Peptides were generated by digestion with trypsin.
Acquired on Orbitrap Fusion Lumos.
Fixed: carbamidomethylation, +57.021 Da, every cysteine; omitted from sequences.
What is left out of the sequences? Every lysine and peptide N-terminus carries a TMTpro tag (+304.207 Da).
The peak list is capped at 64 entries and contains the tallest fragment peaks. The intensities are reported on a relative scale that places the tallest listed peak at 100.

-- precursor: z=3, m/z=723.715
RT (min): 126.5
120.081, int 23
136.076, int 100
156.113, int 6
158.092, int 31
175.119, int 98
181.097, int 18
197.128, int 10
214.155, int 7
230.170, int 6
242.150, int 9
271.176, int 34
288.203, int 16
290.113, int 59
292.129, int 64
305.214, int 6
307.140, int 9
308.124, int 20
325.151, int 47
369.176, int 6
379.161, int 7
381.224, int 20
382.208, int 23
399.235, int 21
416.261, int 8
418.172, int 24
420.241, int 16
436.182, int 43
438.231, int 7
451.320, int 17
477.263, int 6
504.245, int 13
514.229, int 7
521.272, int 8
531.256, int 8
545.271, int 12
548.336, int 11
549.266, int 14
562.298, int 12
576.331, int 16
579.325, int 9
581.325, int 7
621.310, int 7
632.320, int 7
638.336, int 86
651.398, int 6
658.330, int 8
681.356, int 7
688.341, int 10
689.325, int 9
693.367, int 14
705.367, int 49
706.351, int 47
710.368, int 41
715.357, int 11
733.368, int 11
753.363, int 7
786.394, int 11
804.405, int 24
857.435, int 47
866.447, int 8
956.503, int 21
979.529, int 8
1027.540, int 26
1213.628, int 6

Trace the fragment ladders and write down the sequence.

Precursor at m/z 723.715 and 3+, hence neutral mass 2168.123 Da.

y ions, from the C-terminus, starting at water plus a proton (19.018):
y1 175.119: +156.101 = R
y ion 638.336: +463.217 = an unread stretch
y ion 753.363: +115.027 = D
y ion 866.447: +113.084 = L/I
y ion 979.529: +113.082 = L/I
y ion 1213.628: +234.099 = a gap that may be A + Y, or F + S, or H + P (this step gives no order)
How far from the last y ion to MH+? 955.50 = an unread stretch

From a start of one proton (1.007), the b ions read from the N-terminal end:
b2 581.325: +580.318 = a gap that may be E + F, after taking off the terminal +304.21 (this step gives no order)
b3 710.368: +129.043 = E
b4 857.435: +147.067 = F
b5 956.503: +99.068 = V
b6 1027.540: +71.037 = A

Given the precursor mass, the b ion at 1027.540 and the y ion at 979.529 break bonds that are 163.07 apart: Y

Result: {580.318}EFVAYLLD{463.217}R, incomplete where a mass is shown. Each L may be isoleucine.

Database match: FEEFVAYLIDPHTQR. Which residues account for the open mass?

- [+304.2071]-FE: calculated 580.318, observed 580.318
- PHTQ: calculated 463.218, observed 463.217
Calculated mass 2168.123 Da; observed 2168.123 Da.

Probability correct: 0.99
Marked peaks: 175.119 = y1; 638.336 = y5; 753.363 = y6; 866.447 = y7; 979.529 = y8; 1213.628 = y10; 581.325 = b2; 710.368 = b3; 857.435 = b4; 956.503 = b5; 1027.540 = b6; 158.092 = y1-NH3; 621.310 = y5-NH3; 786.394 = y13-NH3^2; 120.081 = imm(F); 136.076 = imm(Y); 305.214 = tag ion